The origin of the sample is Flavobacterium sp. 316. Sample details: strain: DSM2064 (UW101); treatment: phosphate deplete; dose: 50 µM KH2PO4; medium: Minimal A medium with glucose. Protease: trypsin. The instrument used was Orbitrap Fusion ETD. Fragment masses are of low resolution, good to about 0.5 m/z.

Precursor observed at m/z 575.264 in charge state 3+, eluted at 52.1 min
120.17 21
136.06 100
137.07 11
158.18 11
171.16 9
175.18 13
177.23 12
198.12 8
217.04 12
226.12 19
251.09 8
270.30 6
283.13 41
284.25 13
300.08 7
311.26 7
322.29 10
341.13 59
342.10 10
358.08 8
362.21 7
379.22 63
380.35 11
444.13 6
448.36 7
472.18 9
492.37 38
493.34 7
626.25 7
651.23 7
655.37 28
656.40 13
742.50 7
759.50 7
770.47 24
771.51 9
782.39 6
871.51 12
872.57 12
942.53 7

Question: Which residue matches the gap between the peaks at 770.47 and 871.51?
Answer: A residue mass of 101.05, that of threonine (T), matches the observed gap of 101.04.

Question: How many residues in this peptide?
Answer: A total of 14 residues.

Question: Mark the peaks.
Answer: {"y1 +R": 175.18, "y2 +F": 322.29, "y3 +G": 379.22, "y4 +I": 492.37, "y5 +Y": 655.37, "y6 +D": 770.47, "y7 +T": 871.51, "y8 +A": 942.53, "y8(2+)": 472.18, "b2 +YF": 311.26, "b5 +PQD": 651.23, "b6 +M": 782.39, "y1-NH3": 158.18, "y3-NH3": 362.21, "a2": 283.13, "immonium F": 120.17, "immonium Y": 136.06, "y3 isotope": 380.35, "y4 isotope": 493.34, "y5 isotope": 656.40, "y6 isotope": 771.51}

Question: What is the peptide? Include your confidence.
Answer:
  YFPQDMATDYIGFR: confident, 99%

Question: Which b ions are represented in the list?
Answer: b2, b5 and b6.

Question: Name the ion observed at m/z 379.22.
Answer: m/z 379.22, ion y3, the last 3 residues (GFR), charge 1+.

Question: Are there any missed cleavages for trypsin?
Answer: No missed sites.